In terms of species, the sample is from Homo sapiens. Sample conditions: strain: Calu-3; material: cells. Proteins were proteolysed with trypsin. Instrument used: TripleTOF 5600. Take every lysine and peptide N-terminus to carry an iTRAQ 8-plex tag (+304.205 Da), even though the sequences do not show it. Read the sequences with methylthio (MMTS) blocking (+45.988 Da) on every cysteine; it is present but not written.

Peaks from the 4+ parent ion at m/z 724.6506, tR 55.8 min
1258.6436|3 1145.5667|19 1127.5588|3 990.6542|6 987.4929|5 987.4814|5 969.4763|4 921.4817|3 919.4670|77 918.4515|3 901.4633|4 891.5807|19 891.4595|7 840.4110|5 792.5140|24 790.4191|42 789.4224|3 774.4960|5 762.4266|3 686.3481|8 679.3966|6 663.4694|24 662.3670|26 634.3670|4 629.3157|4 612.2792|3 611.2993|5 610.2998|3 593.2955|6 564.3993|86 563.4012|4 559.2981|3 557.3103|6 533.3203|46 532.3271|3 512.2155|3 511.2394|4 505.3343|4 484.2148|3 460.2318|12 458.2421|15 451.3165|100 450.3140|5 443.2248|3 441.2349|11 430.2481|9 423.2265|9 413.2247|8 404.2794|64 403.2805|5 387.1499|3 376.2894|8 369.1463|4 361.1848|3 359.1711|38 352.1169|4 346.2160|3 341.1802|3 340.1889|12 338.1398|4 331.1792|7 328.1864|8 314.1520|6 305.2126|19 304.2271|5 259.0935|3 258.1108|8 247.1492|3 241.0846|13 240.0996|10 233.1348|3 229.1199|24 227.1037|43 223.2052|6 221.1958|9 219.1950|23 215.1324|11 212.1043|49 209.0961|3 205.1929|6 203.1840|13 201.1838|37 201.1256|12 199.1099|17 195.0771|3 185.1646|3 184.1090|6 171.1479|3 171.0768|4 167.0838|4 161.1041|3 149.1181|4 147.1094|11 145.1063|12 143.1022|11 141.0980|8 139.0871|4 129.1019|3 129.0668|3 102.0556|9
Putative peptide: VEEQEPELTSTPNFVVEVIK - secure
Mods: only the fixed ones
Error: -0.2 ppm
Share of listed intensity explained: 67%
Species: Homo sapiens
Precursor neutral mass: 2894.573 Da
Fragment ions:
mz,ion
451.3165,y1
564.3993,y2
919.4670,b5
404.2794,b1
212.1043,internal-PN
533.3203,b2
227.1037,internal-EP
790.4191,b4
359.1711,internal-PNF
662.3670,b3
792.5140,y4
229.1199,internal-VE
663.4694,y3
305.2126,whole tag
1145.5667,b7
891.5807,y5
458.2421,internal-PNFV
340.1889,internal-PEL
441.2349,internal-PELT
102.0556,Imm-E
328.1864,internal-VVE
376.2894,a1
686.3481,internal-PNFVVE
557.3103,internal-PNFVV
990.6542,y6
184.1090,internal-PN-28
774.4960,y4-18
629.3157,internal-PELTST
634.3670,a3
505.3343,a2
901.4633,b5-18
1127.5588,b7-18
762.4266,a4
259.0935,internal-EE
1258.6436,b8
361.1848,internal-NFV
387.1499,internal-EEQ